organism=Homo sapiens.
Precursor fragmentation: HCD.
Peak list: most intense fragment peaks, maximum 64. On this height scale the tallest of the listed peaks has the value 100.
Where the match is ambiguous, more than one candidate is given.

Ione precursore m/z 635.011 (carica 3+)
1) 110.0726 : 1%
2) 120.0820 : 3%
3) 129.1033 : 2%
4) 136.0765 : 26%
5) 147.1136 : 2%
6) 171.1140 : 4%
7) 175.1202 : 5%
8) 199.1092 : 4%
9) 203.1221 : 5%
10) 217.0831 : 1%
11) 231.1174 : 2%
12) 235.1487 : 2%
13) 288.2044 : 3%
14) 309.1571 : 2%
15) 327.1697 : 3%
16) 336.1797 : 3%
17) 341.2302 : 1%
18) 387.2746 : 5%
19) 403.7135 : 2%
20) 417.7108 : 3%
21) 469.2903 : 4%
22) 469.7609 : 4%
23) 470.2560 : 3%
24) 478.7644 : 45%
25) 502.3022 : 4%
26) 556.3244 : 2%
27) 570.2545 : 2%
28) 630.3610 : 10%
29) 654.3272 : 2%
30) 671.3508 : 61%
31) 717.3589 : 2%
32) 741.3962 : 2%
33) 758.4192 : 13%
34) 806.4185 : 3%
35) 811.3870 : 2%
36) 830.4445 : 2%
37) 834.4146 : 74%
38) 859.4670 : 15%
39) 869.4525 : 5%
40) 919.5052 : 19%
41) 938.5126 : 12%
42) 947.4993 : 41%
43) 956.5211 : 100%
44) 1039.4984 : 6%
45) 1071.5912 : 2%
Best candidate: RIAQSDYIPTQQDVLR
Confidence: confident
Formula: C82H135N25O27 | Bond coverage: 13 of 15 | Organism: Homo sapiens
Fragment annotation: y1 at 175.1202 | y2 at 288.2044 | y3 at 387.2746 | y4 at 502.3022 | y5 at 630.3610 | y6 at 758.4192 | y7 at 859.4670 | y8 at 956.5211 | y8++ at 478.7644 | b3 at 341.2302 | b4 at 469.2903 | b4++ at 235.1487 | b5 at 556.3244 | b6 at 671.3508 | b6++ at 336.1797 | b7 at 834.4146 | b7++ at 417.7108 | b8 at 947.4993 | y6-NH3 at 741.3962 | y8-H2O at 938.5126 | y8-H2O++ at 469.7609 | y8-NH3++ at 470.2560 | b6-NH3 at 654.3272 | b6-H2O++ at 327.1697 | a7 at 806.4185 | a8 at 919.5052 | internal PT-CO at 171.1140 | internal PT at 199.1092 | internal PTQQD at 570.2545 | immonium Y at 136.0765